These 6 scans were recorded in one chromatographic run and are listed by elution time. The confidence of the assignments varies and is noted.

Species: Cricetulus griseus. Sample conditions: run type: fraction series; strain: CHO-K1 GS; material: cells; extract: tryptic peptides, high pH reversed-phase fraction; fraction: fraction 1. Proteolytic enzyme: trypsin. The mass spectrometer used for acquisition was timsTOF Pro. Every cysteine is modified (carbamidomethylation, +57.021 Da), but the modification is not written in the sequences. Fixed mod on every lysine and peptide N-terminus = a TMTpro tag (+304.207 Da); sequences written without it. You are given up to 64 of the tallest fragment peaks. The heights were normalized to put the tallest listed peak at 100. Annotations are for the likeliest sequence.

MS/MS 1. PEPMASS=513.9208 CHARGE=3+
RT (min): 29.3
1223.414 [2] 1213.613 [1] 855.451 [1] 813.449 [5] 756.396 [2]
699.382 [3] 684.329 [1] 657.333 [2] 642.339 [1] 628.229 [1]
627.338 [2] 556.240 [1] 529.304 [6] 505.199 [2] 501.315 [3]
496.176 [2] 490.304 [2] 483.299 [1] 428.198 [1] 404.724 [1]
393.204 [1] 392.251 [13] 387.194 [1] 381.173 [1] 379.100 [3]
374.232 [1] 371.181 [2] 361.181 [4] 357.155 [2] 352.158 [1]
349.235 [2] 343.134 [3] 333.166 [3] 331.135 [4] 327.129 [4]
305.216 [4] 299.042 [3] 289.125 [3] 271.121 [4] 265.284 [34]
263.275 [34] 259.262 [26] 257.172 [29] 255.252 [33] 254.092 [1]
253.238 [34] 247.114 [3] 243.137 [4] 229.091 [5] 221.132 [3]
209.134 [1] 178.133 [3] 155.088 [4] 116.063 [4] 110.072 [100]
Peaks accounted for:
- 110.072: immonium H
- 305.216: tag ion
- 392.251: b1
- 496.176: int HDQD
- 501.315: a2
- 529.304: b2
- 628.229: y5
- 813.449: b5
What it could be:
- SHLGNVHDQDN (0.90)
Monoisotopic mass: 1538.7398 Da | Share of listed intensity explained: 32% | Cleavages seen: 4 of 10 | Observed mass: 1538.741 Da

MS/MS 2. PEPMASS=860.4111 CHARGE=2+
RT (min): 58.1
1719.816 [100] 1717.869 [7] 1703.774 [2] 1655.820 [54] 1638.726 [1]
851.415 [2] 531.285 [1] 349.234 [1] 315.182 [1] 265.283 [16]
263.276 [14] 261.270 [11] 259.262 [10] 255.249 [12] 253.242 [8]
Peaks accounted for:
- 531.285: y5
- 851.415: parent-H2O²⁺
- 1719.816: parent
What it could be:
- YTQETM(+15.99)DEAVGR (0.60)
- another sequence or form (0.40)
Observed mass: 1718.808 Da

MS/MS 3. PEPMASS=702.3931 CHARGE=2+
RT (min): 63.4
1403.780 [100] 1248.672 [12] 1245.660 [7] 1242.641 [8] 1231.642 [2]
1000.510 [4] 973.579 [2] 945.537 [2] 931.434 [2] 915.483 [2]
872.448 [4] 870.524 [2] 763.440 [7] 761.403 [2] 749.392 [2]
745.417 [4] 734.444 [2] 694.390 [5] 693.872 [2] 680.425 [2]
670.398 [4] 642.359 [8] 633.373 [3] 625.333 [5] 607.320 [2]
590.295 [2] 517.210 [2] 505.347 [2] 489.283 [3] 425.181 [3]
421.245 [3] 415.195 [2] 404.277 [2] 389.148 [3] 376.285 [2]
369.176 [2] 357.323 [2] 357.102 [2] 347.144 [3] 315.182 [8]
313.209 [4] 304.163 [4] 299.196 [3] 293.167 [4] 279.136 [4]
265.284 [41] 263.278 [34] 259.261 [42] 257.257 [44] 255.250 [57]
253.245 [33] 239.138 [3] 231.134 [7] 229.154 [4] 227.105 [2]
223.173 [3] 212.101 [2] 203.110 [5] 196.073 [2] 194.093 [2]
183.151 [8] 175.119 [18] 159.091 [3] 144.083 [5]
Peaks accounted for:
- 175.119: y1
- 304.163: y2
- 376.285: a1
- 415.195: y3-NH3
- 625.333: y5-NH3
- 642.359: y5
- 872.448: y7
- 1000.510: y8
- 1403.780: parent
What it could be:
- VQTEPLQER (0.90)
Monoisotopic mass: 1402.7741 Da | Share of listed intensity explained: 26% | Cleavages seen: 5 of 8 | Observed mass: 1402.772 Da

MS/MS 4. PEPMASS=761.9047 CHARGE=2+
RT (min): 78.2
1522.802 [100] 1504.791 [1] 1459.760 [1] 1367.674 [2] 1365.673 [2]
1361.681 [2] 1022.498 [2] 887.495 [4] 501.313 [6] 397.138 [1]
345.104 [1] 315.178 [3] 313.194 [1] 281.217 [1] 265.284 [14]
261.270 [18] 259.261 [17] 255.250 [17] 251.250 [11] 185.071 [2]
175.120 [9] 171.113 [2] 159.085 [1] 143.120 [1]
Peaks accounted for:
- 175.120: y1
- 501.313: y5
- 887.495: y9
- 1022.498: b7
- 1522.802: parent
What it could be:
- SEDTGLDGVVAR (0.90)
Monoisotopic mass: 1521.7959 Da | Share of listed intensity explained: 56% | Cleavages seen: 3 of 11 | Observed mass: 1521.795 Da

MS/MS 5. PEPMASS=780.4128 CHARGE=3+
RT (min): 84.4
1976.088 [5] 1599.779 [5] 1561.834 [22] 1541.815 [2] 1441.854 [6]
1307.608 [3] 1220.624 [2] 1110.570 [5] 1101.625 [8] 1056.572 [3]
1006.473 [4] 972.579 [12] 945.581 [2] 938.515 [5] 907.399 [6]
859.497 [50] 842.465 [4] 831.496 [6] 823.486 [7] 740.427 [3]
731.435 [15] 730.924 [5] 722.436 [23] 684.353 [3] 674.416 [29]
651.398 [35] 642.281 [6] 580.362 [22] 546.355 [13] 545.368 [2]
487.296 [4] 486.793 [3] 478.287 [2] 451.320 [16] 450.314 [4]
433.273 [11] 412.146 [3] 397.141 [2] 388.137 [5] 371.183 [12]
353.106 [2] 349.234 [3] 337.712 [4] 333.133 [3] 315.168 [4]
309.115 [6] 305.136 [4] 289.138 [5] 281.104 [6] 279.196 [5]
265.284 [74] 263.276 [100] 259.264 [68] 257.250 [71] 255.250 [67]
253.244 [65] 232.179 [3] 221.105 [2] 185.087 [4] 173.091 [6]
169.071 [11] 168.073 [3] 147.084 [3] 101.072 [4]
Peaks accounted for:
- 101.072: immonium Q
- 433.273: b1
- 451.320: y1
- 546.355: b2
- 580.362: y2
- 651.398: y3
- 674.416: b3
- 722.436: y4
- 731.435: b4
- 823.486: y5
- 831.496: a5
- 842.465: b5-NH3
- 859.497: b5
- 938.515: y6
- 972.579: b6
- 1101.625: b7
- 1110.570: y8
- 1599.779: b12-H2O
What it could be:
- QLQGQLEQGDDTAAEK (0.99)
Monoisotopic mass: 2338.2262 Da | Share of listed intensity explained: 30% | Cleavages seen: 14 of 15 | Observed mass: 2338.217 Da

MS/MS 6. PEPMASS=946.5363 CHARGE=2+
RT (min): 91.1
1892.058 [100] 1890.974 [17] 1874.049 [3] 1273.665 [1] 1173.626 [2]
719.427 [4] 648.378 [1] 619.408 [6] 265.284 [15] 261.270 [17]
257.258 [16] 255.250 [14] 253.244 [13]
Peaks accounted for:
- 619.408: y3
- 648.378: b3
- 719.427: b4
- 1173.626: y8
- 1273.665: b9
- 1892.058: parent
What it could be:
- ELTAPDENVPAK (0.90)
Monoisotopic mass: 1891.0548 Da | Share of listed intensity explained: 55% | Cleavages seen: 3 of 11 | Observed mass: 1891.058 Da